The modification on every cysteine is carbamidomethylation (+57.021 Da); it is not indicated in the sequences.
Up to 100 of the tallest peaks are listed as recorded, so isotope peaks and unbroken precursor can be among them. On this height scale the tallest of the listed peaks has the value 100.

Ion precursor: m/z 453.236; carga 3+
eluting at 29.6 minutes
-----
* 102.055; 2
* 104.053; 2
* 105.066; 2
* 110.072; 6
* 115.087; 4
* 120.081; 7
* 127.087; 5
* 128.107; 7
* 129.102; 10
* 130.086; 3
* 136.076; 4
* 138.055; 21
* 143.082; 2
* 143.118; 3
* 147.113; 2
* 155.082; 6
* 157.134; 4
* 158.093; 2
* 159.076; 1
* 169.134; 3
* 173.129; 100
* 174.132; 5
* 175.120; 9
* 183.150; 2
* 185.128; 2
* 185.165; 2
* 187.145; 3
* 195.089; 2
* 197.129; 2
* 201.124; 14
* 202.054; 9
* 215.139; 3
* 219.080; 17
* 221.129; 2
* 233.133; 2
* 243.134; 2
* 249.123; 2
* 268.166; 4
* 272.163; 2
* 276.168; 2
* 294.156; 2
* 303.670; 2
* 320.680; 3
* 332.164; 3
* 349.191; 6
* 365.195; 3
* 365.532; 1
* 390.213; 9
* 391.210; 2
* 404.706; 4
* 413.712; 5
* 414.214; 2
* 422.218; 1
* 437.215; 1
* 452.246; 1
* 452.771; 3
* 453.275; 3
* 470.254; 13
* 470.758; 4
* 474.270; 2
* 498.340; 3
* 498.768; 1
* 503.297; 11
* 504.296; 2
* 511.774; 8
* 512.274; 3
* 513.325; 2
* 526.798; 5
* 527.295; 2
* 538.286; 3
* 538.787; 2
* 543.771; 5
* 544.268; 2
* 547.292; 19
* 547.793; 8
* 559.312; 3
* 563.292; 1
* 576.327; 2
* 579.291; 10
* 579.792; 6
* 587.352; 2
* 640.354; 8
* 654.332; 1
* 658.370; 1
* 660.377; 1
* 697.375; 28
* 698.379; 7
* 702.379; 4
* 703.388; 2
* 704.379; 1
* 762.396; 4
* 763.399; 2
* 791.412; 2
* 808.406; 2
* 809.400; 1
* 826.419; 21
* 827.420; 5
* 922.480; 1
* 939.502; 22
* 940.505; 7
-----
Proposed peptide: SIAM[Oxidation]LEGHLNTR - near certain, 99%
PTMs: oxidation on M4
Calculated mass: 1356.6820 Da
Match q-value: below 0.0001
Residues the ladder does not order: S1-I2
Peak annotations:
mz,ion
173.129,a2
697.375,y6
939.502,y8
826.419,y7
547.292,y10-CH4SO 2+
219.080,internal-AM[Oxidation]
201.124,b2
470.254,y8 2+
503.297,y4
579.291,y10 2+
390.213,y3
175.120,y1
547.793,y10-CH4SO 2+ isotope
511.774,y9-CH4SO 2+
640.354,y5
698.379,y6 isotope
940.505,y8 isotope
349.191,y6 2+
579.792,y10 2+ isotope
110.072,immonium H
174.132,a2 isotope
413.712,y7 2+
543.771,y9 2+
827.420,y7 isotope
470.758,y8 2+ isotope
404.706,y7-H2O 2+
157.134,internal-IA-CO
320.680,y5 2+
365.195,internal-HLN
215.139,internal-LE-CO
332.164,internal-IAM[Oxidation]
512.274,y9-CH4SO 2+ isotope
504.296,y4 isotope
414.214,y7 2+ isotope
195.089,internal-GH
544.268,y9 2+ isotope
276.168,y2
808.406,y7-H2O
243.134,internal-LE
102.055,immonium E
158.093,y1-NH3
272.163,b3
185.128,internal-IA
104.053,immonium M
422.218,internal-GHLN
437.215,internal-LEGH
922.480,y8-NH3

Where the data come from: The sample derives from Burkholderia sp. H5.7(2011). The sample: strain: SRS-46; genome: SAMN08567954; material: cells; treatment: untreated (no uranium); dose: 0 µM uranium; time: 1 day; medium: 4 M medium with 0.04% yeast extract. The proteins were cleaved with trypsin. Spectrometer: Q Exactive.